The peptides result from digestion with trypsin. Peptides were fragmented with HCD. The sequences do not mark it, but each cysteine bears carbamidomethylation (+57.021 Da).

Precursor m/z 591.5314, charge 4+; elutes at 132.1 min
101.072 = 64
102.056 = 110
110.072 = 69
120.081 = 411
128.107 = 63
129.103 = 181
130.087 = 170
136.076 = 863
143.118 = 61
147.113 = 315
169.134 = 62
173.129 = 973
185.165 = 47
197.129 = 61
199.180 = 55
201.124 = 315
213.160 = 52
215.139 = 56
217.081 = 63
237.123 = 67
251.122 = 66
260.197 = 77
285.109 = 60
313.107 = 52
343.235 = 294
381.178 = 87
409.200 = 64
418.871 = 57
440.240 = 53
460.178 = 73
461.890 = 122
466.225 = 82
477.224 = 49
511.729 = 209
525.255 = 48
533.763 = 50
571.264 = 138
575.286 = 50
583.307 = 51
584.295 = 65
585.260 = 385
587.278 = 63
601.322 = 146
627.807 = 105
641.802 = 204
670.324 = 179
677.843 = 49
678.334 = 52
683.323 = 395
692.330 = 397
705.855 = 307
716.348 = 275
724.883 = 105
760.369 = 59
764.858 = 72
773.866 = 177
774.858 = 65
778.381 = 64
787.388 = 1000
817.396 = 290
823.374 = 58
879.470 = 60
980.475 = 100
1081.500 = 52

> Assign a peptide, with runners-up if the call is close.
TN[Deamidated]ERRGFCFITYTDEEPVK
Estimated confidence: 99%

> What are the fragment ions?
136.076 immonium Y
120.081 immonium F
692.330 b11 2+
683.323 b11-H2O 2+
585.260 b9 2+
147.113 y1
343.235 y3
817.396 y7
716.348 y6
511.729 b8 2+
641.802 b10 2+
129.103 y1-H2O
773.866 b12 2+
130.087 y1-NH3
601.322 y5
461.890 b11 3+
102.056 immonium E
764.858 b12-H2O 2+
584.295 y5-NH3
409.200 y7 2+
217.081 b2
587.278 precursor-NH3 4+
169.134 PV-CO internal
197.129 PV internal
215.139 IT internal
1081.500 y9
583.307 y5-H2O